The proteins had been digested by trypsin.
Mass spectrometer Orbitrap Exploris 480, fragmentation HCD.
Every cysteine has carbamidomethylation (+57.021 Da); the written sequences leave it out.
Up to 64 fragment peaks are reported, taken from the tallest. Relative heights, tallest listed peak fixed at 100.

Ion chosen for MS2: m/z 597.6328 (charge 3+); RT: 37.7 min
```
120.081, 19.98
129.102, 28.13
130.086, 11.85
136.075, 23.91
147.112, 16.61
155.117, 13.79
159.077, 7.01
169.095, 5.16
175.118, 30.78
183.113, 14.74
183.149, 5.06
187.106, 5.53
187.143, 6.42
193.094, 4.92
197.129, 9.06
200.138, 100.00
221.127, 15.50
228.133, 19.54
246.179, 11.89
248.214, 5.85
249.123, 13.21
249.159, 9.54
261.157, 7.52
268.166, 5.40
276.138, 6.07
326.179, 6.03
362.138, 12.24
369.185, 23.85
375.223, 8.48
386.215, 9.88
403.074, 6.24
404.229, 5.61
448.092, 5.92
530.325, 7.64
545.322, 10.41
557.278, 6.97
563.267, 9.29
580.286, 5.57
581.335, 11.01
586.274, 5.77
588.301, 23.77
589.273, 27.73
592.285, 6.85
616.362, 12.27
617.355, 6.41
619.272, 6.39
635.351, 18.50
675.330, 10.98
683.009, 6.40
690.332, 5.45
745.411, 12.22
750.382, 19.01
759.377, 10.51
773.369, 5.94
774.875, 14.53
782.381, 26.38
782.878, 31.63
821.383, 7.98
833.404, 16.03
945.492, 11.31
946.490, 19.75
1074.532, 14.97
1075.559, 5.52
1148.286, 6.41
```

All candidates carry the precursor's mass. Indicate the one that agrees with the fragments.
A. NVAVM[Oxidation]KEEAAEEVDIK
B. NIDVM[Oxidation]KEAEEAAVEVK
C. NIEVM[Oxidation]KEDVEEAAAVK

Choose B, NIDVM[Oxidation]KEAEEAAVEVK. Matches (b and y ions) = 2 for A, 13 for B and 6 for C.

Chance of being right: 0.99
Labelled peaks:
147.112: y1
246.179: y2
375.223: y3
545.322: y5
616.362: y6
745.411: y7
945.492: y9
1074.532: y10
675.330: y12++
782.381: y14++
228.133: b2
589.273: b5
773.369: b14++
129.102: y1-H2O
130.086: y1-NH3
750.382: y14-CH4SO++
200.138: a2
362.138: internal DVM[Oxidation]
782.878: y14++ M+1